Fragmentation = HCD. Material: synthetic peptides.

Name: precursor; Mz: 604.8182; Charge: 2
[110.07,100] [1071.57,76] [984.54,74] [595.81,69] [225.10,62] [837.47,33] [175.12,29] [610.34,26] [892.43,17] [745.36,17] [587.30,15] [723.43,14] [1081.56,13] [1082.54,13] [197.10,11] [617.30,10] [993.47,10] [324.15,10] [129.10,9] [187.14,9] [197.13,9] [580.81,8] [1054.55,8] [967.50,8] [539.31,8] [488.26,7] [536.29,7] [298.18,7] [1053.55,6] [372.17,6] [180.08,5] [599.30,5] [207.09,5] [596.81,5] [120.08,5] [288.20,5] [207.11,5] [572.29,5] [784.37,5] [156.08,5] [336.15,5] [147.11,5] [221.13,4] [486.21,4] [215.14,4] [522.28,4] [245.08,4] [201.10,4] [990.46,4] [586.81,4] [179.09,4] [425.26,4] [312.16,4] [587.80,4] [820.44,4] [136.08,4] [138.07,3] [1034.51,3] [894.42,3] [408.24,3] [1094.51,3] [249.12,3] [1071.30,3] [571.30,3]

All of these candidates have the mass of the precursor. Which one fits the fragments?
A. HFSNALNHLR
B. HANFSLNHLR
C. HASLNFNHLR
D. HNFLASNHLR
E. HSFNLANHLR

The answer is E. Ion types: b and y; matched: 12 for A, 8 for B, 8 for C, 8 for D and 15 for E.

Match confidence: firm
Peaks accounted for: 110.07 = Imm-H, 1071.57 = y9, 984.54 = y8, 595.81 = parent-18^2, 225.10 = b2, 837.47 = y7, 175.12 = y1, 610.34 = y5, 723.43 = y6, 197.10 = a2, 1054.55 = y9-17, 967.50 = y8-17, 539.31 = y4, 536.29 = y9^2, 1053.55 = y9-18, 372.17 = b3, 599.30 = b5, 207.09 = b2-18, 120.08 = Imm-F, 288.20 = y2, 784.37 = b7, 486.21 = b4, 522.28 = y4-17, 425.26 = y3, 820.44 = y7-17, 408.24 = y3-17, 571.30 = a5